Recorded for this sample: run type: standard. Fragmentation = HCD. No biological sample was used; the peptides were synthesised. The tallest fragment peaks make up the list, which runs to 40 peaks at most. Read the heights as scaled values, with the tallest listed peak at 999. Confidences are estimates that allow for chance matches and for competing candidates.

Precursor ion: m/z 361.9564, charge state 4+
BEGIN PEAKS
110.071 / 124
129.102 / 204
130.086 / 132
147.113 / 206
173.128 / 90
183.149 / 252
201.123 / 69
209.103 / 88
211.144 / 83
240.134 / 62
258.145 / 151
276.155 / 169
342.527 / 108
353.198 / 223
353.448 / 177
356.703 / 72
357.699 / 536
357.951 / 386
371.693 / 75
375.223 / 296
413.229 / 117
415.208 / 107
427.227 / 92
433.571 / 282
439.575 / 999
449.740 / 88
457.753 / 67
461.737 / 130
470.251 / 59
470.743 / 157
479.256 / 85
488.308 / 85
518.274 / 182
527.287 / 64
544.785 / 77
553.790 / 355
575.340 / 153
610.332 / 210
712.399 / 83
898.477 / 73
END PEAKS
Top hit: KPIAHWHSLVEK [0.99]
Chemical formula: C68H105N19O16
Monoisotopic mass: 1443.7987 Da
Error: -1.5 ppm
Intensity explained: 85%
Bond coverage: 11 of 11
Observed mass: 1443.796 Da
Order not shown by the fragments: none
Annotation:
110.071	immonium H
129.102	y1-H2O
130.086	y1-NH3
147.113	y1
173.128	int SL-CO
183.149	int PI-CO
201.123	int SL
209.103	int AH
211.144	int PI
258.145	y2-H2O
276.155	y2
356.703	y6^2
357.699	parent-NH3^4
357.951	parent-NH3^4 iso1
375.223	y3
427.227	b7-NH3^2
433.571	b11^3
439.575	y11^3
449.740	y7^2
470.251	b8-H2O^2
470.743	b8-NH3^2
479.256	b8^2
488.308	y4
518.274	y8^2
527.287	b9-NH3^2
544.785	y9-H2O^2
553.790	y9^2
575.340	y5
610.332	y10^2
712.399	y6
898.477	y7